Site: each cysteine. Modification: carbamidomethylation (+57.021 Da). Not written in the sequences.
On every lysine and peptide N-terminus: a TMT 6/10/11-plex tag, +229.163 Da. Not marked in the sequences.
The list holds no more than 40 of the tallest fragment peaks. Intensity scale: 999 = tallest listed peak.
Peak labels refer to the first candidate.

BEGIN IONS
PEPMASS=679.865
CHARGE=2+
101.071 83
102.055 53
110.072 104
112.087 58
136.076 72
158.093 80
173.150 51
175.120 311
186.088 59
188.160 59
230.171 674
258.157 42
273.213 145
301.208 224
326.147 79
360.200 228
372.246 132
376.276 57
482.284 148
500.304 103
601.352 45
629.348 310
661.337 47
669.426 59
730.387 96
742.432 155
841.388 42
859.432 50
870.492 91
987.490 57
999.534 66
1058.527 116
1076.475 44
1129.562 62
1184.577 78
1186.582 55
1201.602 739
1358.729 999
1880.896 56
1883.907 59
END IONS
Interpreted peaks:
y1: 175.120
y3: 360.200
y6: 730.387
y7: 859.432
y8: 987.490
y9: 1058.527
b1: 301.208
b2: 372.246
b3: 500.304
b4: 629.348
b5: 742.432
b6: 870.492
b7: 999.534
y1-17: 158.093
a1: 273.213
a4: 601.352
precursor: 1358.729
Imm-Q: 101.071
Imm-E: 102.055
Imm-R-17: 112.087
whole tag: 230.171
Proposed sequence: AAQELQEGQR, 99%
Bonds covered: 8 of 9; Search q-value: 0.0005; Protein: Cystathionine beta-synthase (CBS, P35520); Position in protein: 360-369; Residues whose order the peaks leave open: G8-Q9

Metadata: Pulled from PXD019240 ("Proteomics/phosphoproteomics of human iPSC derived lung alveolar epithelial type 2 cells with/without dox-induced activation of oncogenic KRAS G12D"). The sample analysed here came from Homo sapiens. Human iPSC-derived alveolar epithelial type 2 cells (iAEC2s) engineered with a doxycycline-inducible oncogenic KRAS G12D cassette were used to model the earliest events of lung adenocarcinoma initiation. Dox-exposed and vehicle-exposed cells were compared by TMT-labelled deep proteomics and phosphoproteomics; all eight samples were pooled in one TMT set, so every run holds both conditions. Sample conditions: strain: iPSC line with NKX2-1 GFP and SFTPC tdTomato reporters; material: iPSC-derived alveolar epithelial type 2 cells; genotype: doxycycline-inducible KRAS G12D in AAVS1; extract: whole proteome; tmt mix: doxycycline vs vehicle. Proteins were digested with trypsin. The measurements were made on Q Exactive HF-X. The software merged each recognised isotope cluster into one peak at charge 1.